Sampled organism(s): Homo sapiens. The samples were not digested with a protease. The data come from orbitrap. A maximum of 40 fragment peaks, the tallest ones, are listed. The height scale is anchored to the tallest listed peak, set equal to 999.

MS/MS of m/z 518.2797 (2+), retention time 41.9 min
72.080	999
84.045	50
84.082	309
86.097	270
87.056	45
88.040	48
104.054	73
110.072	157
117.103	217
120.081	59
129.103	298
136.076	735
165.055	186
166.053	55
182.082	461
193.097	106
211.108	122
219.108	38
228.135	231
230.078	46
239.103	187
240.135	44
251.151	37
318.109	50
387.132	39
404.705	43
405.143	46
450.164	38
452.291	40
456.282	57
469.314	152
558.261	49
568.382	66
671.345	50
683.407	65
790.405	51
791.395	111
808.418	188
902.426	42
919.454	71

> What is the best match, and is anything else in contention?
VQKIVDNGY [confident]

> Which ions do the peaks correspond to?
72.080 [imm(V)]; 84.045 [imm(Q-NH3)]; 84.082 [imm(K-NH3)]; 86.097 [imm(L/I)]; 87.056 [imm(N)]; 88.040 [imm(D)]; 136.076 [imm(Y)]; 182.082 [y1]; 211.108 [b2-NH3]; 228.135 [b2]; 230.078 [internal DN]; 239.103 [y2]; 450.164 [y4-H2O]; 452.291 [b4-NH3]; 456.282 [internal KIVD]; 469.314 [b4]; 568.382 [b5]; 683.407 [b6]; 790.405 [y7-H2O]; 791.395 [y7-NH3]; 808.418 [y7]; 919.454 [y8-NH3]

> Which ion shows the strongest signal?
For m/z 72.080, the assignment is imm(V): the immonium ion of valine.

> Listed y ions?
y1, y2 and y7.